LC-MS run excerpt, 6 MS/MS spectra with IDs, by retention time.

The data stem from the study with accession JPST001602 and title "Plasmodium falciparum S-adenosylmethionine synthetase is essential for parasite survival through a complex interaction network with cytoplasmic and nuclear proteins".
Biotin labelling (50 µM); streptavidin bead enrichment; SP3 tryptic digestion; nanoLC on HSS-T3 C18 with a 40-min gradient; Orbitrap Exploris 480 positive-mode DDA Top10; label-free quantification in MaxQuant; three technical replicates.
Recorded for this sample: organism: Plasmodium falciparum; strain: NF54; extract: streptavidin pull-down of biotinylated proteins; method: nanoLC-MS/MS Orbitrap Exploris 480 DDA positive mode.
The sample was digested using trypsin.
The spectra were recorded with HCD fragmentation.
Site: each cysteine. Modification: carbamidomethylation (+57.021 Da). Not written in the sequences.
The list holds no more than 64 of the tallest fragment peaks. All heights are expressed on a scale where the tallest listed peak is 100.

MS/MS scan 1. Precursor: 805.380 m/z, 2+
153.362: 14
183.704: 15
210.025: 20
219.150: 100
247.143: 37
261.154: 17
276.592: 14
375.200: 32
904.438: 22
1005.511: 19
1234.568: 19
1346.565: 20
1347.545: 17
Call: FVENDTSSNQLNNK
Confidence: 0.90
Explained intensity: 77%
Cleavages seen: 6 of 13
Measured neutral mass: 1608.745 Da
Residues whose order the peaks leave open: F1-V2, N4-D5, S7-L11, N13-K14
Assigned peaks: a(2) = 219.15; b(2) = 247.14; y(3) = 375.20; y(8) = 904.44; y(12)-NH3 = 1346.57; y(11) = 1234.57; y(9) = 1005.51; y(2) = 261.15

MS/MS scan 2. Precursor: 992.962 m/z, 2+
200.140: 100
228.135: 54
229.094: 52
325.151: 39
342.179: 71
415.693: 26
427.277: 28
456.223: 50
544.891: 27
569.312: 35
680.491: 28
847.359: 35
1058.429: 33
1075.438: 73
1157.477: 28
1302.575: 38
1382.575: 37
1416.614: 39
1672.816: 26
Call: NINNINNINNNNDNNEK
Confidence: 0.90
Explained intensity: 72%
Cleavages seen: 7 of 16
Measured neutral mass: 1983.909 Da
Residues whose order the peaks leave open: N1-I2, N7-I8, N11-K17
Assigned peaks: a(2) = 200.14; y(9) = 1075.44; b(3) = 342.18; b(2) = 228.14; int(NN) = 229.09; b(4) = 456.22; y(12) = 1416.61; b(3)-NH3 = 325.15; y(11) = 1302.58; y(7) = 847.36; b(5) = 569.31

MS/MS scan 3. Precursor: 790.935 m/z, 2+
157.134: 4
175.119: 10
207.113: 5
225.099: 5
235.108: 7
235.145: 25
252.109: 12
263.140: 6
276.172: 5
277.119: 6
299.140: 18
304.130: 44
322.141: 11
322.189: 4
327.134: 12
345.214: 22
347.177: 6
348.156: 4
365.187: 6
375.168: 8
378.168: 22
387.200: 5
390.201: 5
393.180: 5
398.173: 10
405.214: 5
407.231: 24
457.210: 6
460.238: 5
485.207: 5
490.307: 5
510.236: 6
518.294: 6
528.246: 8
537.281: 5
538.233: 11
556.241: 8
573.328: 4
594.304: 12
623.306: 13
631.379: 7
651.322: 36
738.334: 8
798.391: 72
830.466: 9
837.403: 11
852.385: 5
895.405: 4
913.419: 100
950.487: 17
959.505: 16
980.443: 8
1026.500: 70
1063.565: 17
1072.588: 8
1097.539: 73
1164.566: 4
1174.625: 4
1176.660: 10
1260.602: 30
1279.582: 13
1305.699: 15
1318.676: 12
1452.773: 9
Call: KFEIILVDSEPYK
Confidence: 0.99
Explained intensity: 17%
Cleavages seen: 9 of 12
Measured neutral mass: 1579.855 Da
Residues whose order the peaks leave open: S9-E10, P11-K13
Assigned peaks: y(3) = 407.23; y(8) = 950.49; y(9) = 1063.57; y(11) = 1305.70; y(5) = 623.31; y(7) = 837.40; y(10) = 1176.66; y(12) = 1452.77; y(6) = 738.33; b(5) = 631.38; b(4) = 518.29; b(2) = 276.17; b(3)-H2O = 387.20; a(4) = 490.31; y(3)-NH3 = 390.20; b(3) = 405.21
Looks chimeric with: GTYYAIDFGGTNFR/2 at m/z 791.37, with y(1) = 175.12; b(3) = 322.14; y(2) = 322.19; b(4) = 485.21; y(4) = 537.28; b(5) = 556.24; y(5) = 594.30; y(6) = 651.32; y(7) = 798.39; y(8) = 913.42; y(9) = 1026.50; y(10) = 1097.54; y(11) = 1260.60

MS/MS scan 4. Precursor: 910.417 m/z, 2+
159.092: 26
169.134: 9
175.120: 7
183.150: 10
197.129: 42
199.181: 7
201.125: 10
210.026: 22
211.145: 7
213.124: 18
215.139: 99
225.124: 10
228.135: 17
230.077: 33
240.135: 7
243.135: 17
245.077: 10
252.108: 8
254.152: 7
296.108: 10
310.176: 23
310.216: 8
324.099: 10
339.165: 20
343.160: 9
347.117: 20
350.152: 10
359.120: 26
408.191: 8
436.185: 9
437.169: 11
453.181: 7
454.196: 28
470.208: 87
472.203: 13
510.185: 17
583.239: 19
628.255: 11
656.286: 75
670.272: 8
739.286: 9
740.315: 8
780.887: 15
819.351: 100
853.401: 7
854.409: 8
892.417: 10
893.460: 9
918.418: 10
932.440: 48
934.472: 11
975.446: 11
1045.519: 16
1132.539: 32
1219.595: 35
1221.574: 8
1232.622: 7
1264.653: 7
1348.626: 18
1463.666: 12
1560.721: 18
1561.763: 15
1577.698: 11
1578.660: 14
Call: EINDESSLIYWCYK
Confidence: 0.99
Explained intensity: 69%
Cleavages seen: 11 of 13
Measured neutral mass: 1818.819 Da
Residues whose order the peaks leave open: E1-I2, Y13-K14
Assigned peaks: y(5) = 819.35; a(2) = 215.14; y(3) = 470.21; y(4) = 656.29; y(6) = 932.44; y(9) = 1219.60; int(ND) = 230.08; y(8) = 1132.54; b(4)-H2O = 454.20; int(NDE) = 359.12; imm W = 159.09; y(2) = 310.18; b(3)-H2O = 339.17; int(WC) = 347.12; b(5)-H2O = 583.24; y(10) = 1348.63; b(2) = 243.14; int(YWC) = 510.19; int(IN) = 228.14; y(7) = 1045.52; b(4) = 472.20; y(11) = 1463.67; y(12) = 1577.70; b(2)-H2O = 225.12; int(YW) = 350.15; int(SL) = 201.13; int(DE) = 245.08; int(IND) = 343.16; b(6)-H2O = 670.27; y(3)-NH3 = 453.18

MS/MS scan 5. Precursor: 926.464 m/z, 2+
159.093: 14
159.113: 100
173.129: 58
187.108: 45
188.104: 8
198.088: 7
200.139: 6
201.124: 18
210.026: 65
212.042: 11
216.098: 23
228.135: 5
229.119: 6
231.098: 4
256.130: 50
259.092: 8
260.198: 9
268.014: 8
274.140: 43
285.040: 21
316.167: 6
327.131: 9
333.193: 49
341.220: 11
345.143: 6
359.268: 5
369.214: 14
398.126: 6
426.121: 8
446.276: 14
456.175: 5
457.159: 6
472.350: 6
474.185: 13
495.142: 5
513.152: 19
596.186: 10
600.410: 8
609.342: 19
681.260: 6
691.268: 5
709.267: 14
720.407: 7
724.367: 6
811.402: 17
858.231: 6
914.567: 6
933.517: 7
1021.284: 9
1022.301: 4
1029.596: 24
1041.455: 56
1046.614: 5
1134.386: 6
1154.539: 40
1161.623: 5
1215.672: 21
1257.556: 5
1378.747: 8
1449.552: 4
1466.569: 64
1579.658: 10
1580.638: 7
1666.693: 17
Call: NTEEYWNNTVQLVLK as its M+1 isotope
Confidence: 0.85
Explained intensity: 11%
Cleavages seen: 8 of 14
Measured neutral mass: 1850.913 Da (M+1 peak)
Residues whose order the peaks leave open: N1-T2, Y5-N7, N8-V10, L14-K15
Assigned peaks: b(2) = 216.10; imm W = 159.09; b(4) = 474.19; y(2) = 260.20; b(3)-H2O = 327.13; a(2) = 188.10; y(5) = 600.41; b(2)-H2O = 198.09; y(8) = 914.57; b(3) = 345.14; y(4) = 472.35; b(4)-NH3 = 457.16; b(4)-H2O = 456.18; y(3) = 359.27

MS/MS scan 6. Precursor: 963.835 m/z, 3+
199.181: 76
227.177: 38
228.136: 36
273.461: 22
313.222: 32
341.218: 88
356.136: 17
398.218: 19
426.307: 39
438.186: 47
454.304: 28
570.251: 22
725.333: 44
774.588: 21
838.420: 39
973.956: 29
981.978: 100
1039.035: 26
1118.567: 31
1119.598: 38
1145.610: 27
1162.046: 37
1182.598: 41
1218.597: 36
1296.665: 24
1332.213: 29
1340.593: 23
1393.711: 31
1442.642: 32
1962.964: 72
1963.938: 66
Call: ILGGILSCIPDELDGKQEIISSICMK
Confidence: 0.90
Explained intensity: 61%
Cleavages seen: 9 of 25
Measured neutral mass: 2888.483 Da
Residues whose order the peaks leave open: S7-I9, P10-D14, G15-I19, S21-I23, C24-K26
Assigned peaks: y(17) 2+ = 981.98; b(4) = 341.22; a(2) = 199.18; y(17) = 1962.96; y(3) = 438.19; y(6) = 725.33; y(7) = 838.42; a(5) = 426.31; b(2) = 227.18; y(20) 2+ = 1162.05; y(21) 2+ = 1218.60; int(LGG) = 228.14; a(4) = 313.22; y(12) = 1393.71; b(5) = 454.30